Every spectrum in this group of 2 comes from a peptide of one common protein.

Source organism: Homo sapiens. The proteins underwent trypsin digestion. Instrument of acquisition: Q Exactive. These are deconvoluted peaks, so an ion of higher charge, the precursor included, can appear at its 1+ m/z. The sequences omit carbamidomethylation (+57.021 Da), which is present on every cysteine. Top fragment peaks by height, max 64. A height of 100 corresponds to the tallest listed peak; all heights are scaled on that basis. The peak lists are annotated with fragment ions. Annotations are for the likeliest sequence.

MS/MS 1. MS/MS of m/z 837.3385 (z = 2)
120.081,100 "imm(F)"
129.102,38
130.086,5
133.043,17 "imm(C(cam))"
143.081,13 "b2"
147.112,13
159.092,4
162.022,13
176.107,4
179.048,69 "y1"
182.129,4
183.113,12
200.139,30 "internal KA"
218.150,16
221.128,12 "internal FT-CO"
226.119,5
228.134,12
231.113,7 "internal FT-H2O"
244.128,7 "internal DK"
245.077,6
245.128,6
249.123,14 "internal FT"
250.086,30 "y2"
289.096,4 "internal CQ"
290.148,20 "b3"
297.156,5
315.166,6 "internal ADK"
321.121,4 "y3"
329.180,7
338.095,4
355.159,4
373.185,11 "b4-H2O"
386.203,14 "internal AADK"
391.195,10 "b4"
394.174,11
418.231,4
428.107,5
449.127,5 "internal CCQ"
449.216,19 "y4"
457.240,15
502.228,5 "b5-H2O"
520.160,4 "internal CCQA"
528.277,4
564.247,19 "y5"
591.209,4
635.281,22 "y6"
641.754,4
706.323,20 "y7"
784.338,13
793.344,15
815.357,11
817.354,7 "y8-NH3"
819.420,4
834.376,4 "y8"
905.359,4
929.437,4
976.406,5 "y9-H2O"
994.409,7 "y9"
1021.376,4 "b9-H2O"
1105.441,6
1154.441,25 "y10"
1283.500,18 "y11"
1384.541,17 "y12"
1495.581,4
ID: AAFTECCQAADKAAC (prob. 99%)

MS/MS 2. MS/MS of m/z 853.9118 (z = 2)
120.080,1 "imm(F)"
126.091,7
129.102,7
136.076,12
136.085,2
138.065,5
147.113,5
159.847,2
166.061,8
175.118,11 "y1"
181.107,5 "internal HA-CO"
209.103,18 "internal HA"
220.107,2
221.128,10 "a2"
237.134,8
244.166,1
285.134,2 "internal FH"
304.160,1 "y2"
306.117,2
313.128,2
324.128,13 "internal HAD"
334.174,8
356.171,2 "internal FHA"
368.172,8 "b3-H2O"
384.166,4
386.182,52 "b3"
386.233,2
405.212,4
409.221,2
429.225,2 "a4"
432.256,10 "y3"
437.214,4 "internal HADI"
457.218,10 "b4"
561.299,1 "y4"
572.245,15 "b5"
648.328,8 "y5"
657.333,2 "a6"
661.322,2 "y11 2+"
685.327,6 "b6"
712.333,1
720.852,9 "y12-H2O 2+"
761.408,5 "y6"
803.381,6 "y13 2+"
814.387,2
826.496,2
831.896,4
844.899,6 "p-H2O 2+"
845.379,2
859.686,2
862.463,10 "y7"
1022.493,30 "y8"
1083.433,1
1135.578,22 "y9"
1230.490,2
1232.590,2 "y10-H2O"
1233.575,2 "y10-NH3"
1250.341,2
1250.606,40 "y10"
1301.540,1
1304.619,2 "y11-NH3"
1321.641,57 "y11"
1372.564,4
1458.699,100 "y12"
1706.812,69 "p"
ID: TFHADICTLSEKER (prob. 99%)

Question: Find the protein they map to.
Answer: Albumin (ALB, P02768).

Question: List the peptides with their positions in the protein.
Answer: AAFTECCQAADKAAC (187-201), TFHADICTLSEKER (532-545).

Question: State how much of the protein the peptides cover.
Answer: 5% coverage, from 29 of 609 residues.